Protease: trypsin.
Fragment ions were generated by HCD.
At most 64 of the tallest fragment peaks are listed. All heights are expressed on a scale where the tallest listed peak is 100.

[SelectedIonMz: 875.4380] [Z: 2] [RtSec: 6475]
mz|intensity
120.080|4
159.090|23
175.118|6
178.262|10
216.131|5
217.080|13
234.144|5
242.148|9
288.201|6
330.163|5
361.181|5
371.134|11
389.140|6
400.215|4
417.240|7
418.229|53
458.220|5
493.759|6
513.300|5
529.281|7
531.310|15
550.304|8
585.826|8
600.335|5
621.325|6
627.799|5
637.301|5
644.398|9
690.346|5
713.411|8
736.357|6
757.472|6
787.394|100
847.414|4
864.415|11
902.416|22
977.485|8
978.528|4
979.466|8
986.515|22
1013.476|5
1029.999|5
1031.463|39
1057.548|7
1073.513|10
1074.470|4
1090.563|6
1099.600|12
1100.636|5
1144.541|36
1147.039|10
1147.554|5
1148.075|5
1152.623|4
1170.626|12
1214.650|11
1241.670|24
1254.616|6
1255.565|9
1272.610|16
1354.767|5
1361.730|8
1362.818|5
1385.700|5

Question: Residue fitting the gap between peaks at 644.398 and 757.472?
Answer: The residue matching the gap of 113.074 is leucine or isoleucine (L/I), residue mass 113.084.

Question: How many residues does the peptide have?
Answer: Length: 15 residues.

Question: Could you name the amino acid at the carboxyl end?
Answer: K, lysine.

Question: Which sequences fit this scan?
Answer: DSWFNDDLILLPSSK
Match confidence: 0.99

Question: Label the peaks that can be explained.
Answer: {"y2": 234.144, "y4": 418.229, "y5": 531.310, "y6": 644.398, "y7": 757.472, "y10": 1100.636, "y11": 1214.650, "y12": 1361.730, "b3": 389.140, "y2-H2O": 216.131, "y4-H2O": 400.215, "y5-H2O": 513.300, "b3-H2O": 371.134, "imm F": 120.080, "imm W": 159.090}

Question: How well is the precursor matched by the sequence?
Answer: The calculated m/z comes out at 875.4383, for an error of -0.4 ppm.

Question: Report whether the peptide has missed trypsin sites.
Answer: Missed cleavages: none.

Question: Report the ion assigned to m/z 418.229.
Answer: m/z 418.229 is labelled y4, which refers to the last 4 residues (PSSK), charge 1+.

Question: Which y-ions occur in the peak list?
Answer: y2, y4, y5, y6, y7, y10, y11 and y12.